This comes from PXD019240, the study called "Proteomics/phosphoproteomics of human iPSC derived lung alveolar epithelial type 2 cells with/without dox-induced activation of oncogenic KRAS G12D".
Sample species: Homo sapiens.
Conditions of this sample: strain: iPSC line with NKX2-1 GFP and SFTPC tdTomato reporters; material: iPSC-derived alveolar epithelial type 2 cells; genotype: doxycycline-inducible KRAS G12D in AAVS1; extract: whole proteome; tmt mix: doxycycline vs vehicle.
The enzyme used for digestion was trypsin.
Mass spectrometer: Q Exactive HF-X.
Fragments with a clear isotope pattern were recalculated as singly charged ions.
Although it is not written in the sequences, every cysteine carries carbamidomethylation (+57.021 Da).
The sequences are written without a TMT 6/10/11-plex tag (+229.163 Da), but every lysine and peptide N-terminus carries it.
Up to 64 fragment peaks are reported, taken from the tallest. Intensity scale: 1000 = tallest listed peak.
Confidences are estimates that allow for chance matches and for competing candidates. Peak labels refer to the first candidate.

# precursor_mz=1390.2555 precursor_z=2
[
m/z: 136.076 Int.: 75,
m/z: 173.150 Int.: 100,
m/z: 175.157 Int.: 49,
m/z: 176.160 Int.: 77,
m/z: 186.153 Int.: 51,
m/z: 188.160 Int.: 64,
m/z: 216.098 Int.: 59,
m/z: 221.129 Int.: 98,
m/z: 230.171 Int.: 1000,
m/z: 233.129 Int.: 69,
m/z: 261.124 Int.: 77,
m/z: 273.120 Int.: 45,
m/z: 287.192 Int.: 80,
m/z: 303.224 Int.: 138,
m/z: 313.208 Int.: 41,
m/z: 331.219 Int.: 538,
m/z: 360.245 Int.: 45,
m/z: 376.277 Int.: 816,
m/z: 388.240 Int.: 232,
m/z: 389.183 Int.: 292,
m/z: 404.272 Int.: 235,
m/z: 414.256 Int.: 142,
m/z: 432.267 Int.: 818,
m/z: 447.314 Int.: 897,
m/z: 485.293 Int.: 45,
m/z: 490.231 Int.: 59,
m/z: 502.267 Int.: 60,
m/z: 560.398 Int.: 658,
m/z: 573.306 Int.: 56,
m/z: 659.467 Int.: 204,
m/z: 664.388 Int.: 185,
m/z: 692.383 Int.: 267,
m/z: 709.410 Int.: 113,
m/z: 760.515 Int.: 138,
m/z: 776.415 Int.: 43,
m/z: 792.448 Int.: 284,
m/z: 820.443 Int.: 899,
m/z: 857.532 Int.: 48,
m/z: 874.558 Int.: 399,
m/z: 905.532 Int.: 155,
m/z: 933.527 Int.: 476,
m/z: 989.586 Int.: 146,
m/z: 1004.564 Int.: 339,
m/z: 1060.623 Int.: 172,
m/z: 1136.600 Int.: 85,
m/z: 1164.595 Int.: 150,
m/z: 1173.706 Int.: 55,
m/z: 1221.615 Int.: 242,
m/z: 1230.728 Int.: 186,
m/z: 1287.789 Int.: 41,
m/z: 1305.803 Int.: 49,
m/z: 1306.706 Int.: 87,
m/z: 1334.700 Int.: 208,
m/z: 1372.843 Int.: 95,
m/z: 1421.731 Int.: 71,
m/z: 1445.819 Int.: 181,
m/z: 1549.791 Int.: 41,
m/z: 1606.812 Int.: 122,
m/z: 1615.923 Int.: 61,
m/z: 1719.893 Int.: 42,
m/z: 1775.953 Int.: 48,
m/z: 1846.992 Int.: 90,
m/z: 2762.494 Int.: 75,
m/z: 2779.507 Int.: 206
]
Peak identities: 376.28 -> y1+ | 447.31 -> y2+ | 560.40 -> y3+ | 659.47 -> y4+ | 760.52 -> y5+ | 874.56 -> y6+ | 989.59 -> y7+ | 1060.62 -> y8+ | 1173.71 -> y9+ | 1230.73 -> y10+ | 1445.82 -> y12+ | 1615.92 -> y14+ | 1775.95 -> y15+ | 1846.99 -> y16+ | 331.22 -> b1+ | 432.27 -> b2+ | 692.38 -> b4+ | 820.44 -> b5+ | 933.53 -> b6+ | 1004.56 -> b7+ | 1164.60 -> b8+ | 1221.62 -> b9+ | 1334.70 -> b10+ | 1421.73 -> b11+ | 1549.79 -> b12+ | 1606.81 -> b13+ | 1719.89 -> b14+ | 857.53 -> y6-NH3+ | 414.26 -> b2-H2O+ | 303.22 -> a1+ | 404.27 -> a2+ | 664.39 -> a4+ | 792.45 -> a5+ | 905.53 -> a6+ | 1136.60 -> a8+ | 1306.71 -> a10+ | 2779.51 -> precursor+ | 216.10 -> internal-SQ | 233.13 -> internal-PY-CO | 261.12 -> internal-PY | 273.12 -> internal-SQG | 389.18 -> internal-PYQ | 490.23 -> internal-TPYQ | 502.27 -> internal-PYQI | 573.31 -> internal-PYQIA | 136.08 -> immonium Y | 230.17 -> whole tag
Proposed sequence: TTPYQIACGISQGLADNTVIAK (very strong, 99%)
Elemental formula: C116[13C]8H205N29[15N]2O38S
Calculated mass: 2778.4992 Da
Precursor error: -1.0 ppm
Intensity explained: 90%
Bond coverage: 20 of 21
Source protein: Threonine--tRNA ligase 1, cytoplasmic (TARS1, P26639)
Residues: 100-121
Observed mass: 2778.496 Da
Order taken from the database: P3-Y4